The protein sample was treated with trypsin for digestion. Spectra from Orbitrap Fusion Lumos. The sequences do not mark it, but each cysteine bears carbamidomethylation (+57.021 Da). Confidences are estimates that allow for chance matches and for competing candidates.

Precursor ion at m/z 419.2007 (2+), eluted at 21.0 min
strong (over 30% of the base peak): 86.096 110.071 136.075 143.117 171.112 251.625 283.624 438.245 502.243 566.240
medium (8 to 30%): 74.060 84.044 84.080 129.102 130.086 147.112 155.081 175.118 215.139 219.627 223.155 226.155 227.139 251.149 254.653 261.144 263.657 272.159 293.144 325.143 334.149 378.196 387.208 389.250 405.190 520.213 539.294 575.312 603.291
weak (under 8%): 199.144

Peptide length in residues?
It has 7 residues.

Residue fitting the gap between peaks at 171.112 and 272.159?
They sit 101.047 apart, and that matches threonine (T) (residue mass 101.048).

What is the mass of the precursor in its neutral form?
By the relation M = (m/z − 1.00728) × 2, M is 836.387 Da.

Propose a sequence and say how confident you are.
{"GLTPM[Oxidation]M[Oxidation]R": 0.90}

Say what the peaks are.
74.06 [T immonium], 86.10 [L/I immonium], 143.12 [a2], 171.11 [b2], 175.12 [y1], 251.63 [y4-CH4SO++], 272.16 [b3], 283.62 [y4++], 325.14 [y5-H2O++], 334.15 [y5++], 405.19 [y3-CH4SO], 502.24 [y4-CH4SO], 566.24 [y4], 603.29 [y5-CH4SO]

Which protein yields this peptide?
DNA mismatch repair protein MutS (mutS, A0AAD1BGT8), residues 43 to 49.

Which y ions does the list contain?
y1, y4 and y5.